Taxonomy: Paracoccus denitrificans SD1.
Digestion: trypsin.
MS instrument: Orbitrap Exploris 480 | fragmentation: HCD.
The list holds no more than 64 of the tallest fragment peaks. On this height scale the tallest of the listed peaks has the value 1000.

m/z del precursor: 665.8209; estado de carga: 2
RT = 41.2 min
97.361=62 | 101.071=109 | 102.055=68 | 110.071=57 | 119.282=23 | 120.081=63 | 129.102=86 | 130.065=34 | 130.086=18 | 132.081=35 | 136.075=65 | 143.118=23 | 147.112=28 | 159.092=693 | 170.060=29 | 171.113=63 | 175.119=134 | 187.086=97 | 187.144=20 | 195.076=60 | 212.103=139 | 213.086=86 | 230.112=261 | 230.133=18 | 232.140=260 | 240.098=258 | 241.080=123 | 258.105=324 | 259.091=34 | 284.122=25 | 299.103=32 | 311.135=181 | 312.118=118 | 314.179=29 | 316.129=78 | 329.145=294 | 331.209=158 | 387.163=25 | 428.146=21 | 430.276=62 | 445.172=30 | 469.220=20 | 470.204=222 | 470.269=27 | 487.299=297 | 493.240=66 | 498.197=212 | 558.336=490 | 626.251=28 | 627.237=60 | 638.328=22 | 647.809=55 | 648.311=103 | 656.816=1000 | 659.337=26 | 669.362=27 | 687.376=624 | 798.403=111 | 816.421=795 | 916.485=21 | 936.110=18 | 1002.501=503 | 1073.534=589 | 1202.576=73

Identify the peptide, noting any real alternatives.
QEAWEEAGVVGR
Chance of being right: 0.99

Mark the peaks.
[(101.07, "a1"), (102.06, "immonium E"), (159.09, "immonium W"), (175.12, "y1"), (230.11, "a2"), (232.14, "y2"), (240.10, "b2-H2O"), (241.08, "b2-NH3"), (258.11, "b2"), (259.09, "internal-EE"), (311.14, "b3-H2O"), (312.12, "b3-NH3"), (314.18, "y3-NH3"), (316.13, "internal-WE"), (329.15, "b3"), (331.21, "y3"), (387.16, "internal-EAW"), (430.28, "y4"), (445.17, "internal-WEE"), (470.27, "y5-NH3"), (487.30, "y5"), (493.24, "y9-NH3++"), (498.20, "b4-NH3"), (558.34, "y6"), (626.25, "b5-H2O"), (627.24, "b5-NH3"), (656.82, "p-H2O++"), (669.36, "y7-H2O"), (687.38, "y7"), (798.40, "y8-H2O"), (816.42, "y8"), (1002.50, "y9"), (1073.53, "y10"), (1202.58, "y11")]

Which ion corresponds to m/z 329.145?
Identity of m/z 329.145: b3 - the first 3 residues (QEA), charge 1+.